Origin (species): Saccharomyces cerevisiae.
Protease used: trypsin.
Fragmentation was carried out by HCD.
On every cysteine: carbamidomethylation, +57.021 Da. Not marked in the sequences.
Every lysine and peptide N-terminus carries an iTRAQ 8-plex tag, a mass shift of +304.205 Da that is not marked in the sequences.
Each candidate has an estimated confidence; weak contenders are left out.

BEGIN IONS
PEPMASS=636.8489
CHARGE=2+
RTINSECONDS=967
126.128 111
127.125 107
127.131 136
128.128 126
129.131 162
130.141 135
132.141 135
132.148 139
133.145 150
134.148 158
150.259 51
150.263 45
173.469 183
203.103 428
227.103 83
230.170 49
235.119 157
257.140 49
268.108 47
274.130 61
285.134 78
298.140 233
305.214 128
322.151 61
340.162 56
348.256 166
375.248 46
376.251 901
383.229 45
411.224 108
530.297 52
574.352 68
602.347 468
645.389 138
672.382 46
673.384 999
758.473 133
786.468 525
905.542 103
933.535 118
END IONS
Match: APEALFHPS
Reliability: very high
Modified residues: only the fixed ones
Formula: C52[13C]7H89N14[15N]O16
Precursor mass error: +1.2 ppm
Share of listed intensity explained: 72%
Bond coverage: 6 of 8
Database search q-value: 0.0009
Measured neutral mass: 1271.683 Da
Cleavage: one end was not made by the enzyme
Peak annotations: 673.384 is b4, 376.251 is b1, 786.468 is b5, 602.347 is b3, 203.103 is y2, 298.140 is int PEA, 348.256 is a1, 235.119 is int HP, 645.389 is a4, 758.473 is a5, 305.214 is whole tag, 933.535 is b6, 411.224 is int PEAL, 905.542 is a6, 227.103 is int PE, 285.134 is int FH, 574.352 is a3, 322.151 is y3-H2O, 340.162 is y3, 257.140 is int FH-CO